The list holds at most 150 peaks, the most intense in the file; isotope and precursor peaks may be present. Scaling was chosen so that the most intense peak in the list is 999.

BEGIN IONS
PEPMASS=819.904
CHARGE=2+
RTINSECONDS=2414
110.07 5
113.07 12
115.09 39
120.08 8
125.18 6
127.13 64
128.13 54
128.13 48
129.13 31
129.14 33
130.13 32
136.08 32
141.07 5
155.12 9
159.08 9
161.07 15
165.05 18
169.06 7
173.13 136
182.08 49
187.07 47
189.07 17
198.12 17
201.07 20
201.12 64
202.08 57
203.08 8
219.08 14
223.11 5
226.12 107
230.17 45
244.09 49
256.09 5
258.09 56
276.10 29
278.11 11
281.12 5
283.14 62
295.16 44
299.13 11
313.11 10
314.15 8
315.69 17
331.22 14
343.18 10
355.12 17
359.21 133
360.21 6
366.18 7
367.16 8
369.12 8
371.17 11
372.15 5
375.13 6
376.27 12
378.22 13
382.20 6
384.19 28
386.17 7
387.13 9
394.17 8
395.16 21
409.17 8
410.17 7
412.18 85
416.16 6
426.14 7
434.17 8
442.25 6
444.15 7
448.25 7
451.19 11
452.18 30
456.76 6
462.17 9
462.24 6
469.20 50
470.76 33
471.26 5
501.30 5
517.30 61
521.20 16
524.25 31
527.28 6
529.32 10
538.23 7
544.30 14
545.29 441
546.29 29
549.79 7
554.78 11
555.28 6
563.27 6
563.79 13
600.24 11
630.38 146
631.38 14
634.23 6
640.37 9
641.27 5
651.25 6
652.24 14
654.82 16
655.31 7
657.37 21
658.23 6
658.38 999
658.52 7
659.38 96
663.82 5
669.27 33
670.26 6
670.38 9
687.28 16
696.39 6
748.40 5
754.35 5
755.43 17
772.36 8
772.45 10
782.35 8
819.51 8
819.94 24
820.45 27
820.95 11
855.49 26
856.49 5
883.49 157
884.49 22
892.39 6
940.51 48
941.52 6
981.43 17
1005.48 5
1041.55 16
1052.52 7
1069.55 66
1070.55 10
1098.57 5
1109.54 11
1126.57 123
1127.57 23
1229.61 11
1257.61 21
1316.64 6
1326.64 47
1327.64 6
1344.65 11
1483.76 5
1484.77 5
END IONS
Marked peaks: y1 +Y (182.08), y2 +L (295.16), y3 +S (382.20), y9 (981.43), b1 +(tmt)-E (359.21), b2 +W (545.29), b3 +I (658.38), b4 +P (755.43), b5 +Q (883.49), b6 +G (940.51), b7 +E (1069.55), b8 +G (1126.57), b9 +M (1257.61), b10 +S (1344.65), b2-H2O (527.28), b3-H2O (640.37), b7-NH3 (1052.52), b8-NH3 (1109.54), b10-H2O (1326.64), a1 (331.22), a2 (517.30), a3 (630.38), a5 (855.49), a7 (1041.55), a8 (1098.57), a9 (1229.61), a10 (1316.64), internal GE-CO (159.08), internal GM-CO (161.07), internal GE-H2O (169.06), internal SL-CO (173.13), internal GE (187.07), internal GM (189.07), internal PQ-CO (198.12), internal MS-H2O (201.07), internal SL (201.12), internal MS (219.08), internal PQ (226.12), internal GEG (244.09), internal GMS-H2O (258.09), internal GMS (276.10), internal PQG (283.14), internal QGEG (372.15), internal GEGM (375.13), internal PQGE (412.18), internal PQGEG (469.20), internal PQGEGM (600.24), Y immonium (136.08), intact tag (230.17), reporter ion (127.13), reporter ion (128.13), reporter ion (128.13), reporter ion (129.13), reporter ion (129.14), reporter ion (130.13), b1 13C (360.21), b2 13C (546.29), a3 13C (631.38), b3 13C (659.38), a5 13C (856.49), b5 13C (884.49), b6 13C (941.52), b7 13C (1070.55), b8 13C (1127.57), b10-H2O 13C (1327.64)
Candidate: (tmt)-EWIPQGEGMSLY
Posterior probability: 99%
Next best: nothing close
Monoisotopic mass: 1637.7962 Da; Explained intensity: 80%; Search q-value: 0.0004; Source protein: Branched-chain-amino-acid aminotransferase (EU348_21215, A0A411DT64); Observed mass: 1637.793 Da; Specificity: one end was not made by the enzyme

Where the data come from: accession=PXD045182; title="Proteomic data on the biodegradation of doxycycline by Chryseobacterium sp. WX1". Biological source: Chryseobacterium sp. P567. Conditions of this sample: strain: WX1; material: cells; time: 24 h; medium: doxycycline degradation medium. The protease used was trypsin. For these measurements the instrument was Orbitrap Exploris 480 and fragmentation was done by HCD.